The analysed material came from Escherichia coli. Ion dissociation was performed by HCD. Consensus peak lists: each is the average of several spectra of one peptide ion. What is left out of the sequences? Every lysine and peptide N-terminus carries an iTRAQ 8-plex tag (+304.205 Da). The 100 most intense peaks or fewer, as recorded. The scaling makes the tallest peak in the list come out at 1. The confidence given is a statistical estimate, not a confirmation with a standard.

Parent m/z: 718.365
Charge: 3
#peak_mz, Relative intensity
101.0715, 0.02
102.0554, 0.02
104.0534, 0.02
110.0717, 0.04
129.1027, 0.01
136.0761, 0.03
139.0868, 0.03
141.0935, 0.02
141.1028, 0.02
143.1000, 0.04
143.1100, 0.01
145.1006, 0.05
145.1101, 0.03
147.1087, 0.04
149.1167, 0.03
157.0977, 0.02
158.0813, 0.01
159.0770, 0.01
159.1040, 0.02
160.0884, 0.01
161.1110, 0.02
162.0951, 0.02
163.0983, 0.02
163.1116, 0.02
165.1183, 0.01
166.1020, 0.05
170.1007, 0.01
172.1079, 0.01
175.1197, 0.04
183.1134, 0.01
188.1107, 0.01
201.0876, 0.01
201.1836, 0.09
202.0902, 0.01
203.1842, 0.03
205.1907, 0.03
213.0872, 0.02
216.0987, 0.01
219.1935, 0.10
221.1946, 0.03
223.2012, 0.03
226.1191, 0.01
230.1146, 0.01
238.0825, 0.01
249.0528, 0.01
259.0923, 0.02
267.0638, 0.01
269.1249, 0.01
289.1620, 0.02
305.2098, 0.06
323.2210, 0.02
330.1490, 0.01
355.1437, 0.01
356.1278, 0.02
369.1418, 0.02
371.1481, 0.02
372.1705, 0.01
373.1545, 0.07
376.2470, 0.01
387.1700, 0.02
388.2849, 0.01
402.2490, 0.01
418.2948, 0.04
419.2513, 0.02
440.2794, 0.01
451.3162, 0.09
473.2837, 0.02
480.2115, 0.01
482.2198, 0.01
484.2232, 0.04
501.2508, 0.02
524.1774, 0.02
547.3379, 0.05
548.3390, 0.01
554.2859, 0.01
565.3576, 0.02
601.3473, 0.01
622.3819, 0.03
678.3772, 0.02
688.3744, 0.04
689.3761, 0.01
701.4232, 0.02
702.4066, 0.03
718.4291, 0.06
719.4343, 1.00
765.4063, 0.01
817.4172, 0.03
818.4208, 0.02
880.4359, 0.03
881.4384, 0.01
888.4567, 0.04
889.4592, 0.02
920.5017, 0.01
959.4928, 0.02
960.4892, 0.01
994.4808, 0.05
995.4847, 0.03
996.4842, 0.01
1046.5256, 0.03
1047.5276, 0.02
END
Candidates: {"LEMSDNLSAAESQALNR": "99%"}
Residues whose order the peaks leave open: none
What each peak is: 305.2098 tag ion; 994.4808 b6; 547.3379 b2; 418.2948 b1; 688.3744 y6; 175.1197 y1; 888.4567 y8; 1046.5256 y10; 880.4359 b5; 817.4172 y7; 995.4847 b6 M+1; 102.0554 imm(E); 959.4928 y9; 101.0715 imm(Q); 678.3772 b3; 104.0534 imm(M); 1047.5276 y10 M+1; 473.2837 y4; 889.4592 y8 M+1; 818.4208 y7 M+1; 289.1620 y2; 548.3390 b2 M+1; 601.3473 y5; 689.3761 y6 M+1; 881.4384 b5 M+1; 402.2490 y3; 960.4892 y9 M+1; 230.1146 internal SAA; 996.4842 b6 M+2; 765.4063 b4